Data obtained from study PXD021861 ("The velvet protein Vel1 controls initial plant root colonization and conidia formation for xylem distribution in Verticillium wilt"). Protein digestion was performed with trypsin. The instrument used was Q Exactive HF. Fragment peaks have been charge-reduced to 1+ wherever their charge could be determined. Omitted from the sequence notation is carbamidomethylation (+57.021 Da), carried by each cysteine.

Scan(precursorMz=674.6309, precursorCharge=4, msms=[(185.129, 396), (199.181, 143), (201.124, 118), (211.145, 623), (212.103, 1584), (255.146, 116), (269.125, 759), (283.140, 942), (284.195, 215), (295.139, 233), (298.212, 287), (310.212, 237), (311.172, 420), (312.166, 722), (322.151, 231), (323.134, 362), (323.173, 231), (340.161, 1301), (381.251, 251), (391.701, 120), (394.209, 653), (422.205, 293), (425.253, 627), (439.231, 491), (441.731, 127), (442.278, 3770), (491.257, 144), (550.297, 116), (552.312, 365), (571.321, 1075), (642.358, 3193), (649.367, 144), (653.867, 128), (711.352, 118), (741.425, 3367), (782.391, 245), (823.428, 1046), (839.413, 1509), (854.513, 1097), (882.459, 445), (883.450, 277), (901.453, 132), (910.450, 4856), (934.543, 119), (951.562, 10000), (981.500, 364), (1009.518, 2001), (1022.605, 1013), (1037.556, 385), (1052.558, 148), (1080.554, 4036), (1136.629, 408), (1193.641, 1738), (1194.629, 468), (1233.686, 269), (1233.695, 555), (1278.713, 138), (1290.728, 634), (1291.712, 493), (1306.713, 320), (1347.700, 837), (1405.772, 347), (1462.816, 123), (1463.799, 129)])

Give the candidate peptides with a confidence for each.
GNARPTGGAGAVALLVGPNAPIVAEPGLR
Estimated probability: 99%
Also possible: n/a

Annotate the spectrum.
185.129 internal-AL, 211.145 internal-PI, 212.103 internal-PN, 269.125 internal-GPN, 283.140 internal-PNA, 284.195 internal-VAL, 298.212 internal-ALL, 310.212 internal-PIV, 340.161 internal-GPNA, 381.251 internal-APIV, 391.701 b9++, 425.253 y4-NH3, 442.278 y4, 571.321 y5, 642.358 y6, 653.867 b15++, 711.352 b8, 741.425 y7, 782.391 b9, 839.413 b10, 854.513 y8, 882.459 a11, 910.450 b11, 934.543 y9-NH3, 951.562 y9, 1009.518 b12, 1022.605 y10, 1052.558 a13, 1080.554 b13, 1193.641 b14, 1233.695 y12, 1290.728 y13, 1306.713 b15, 1462.816 b17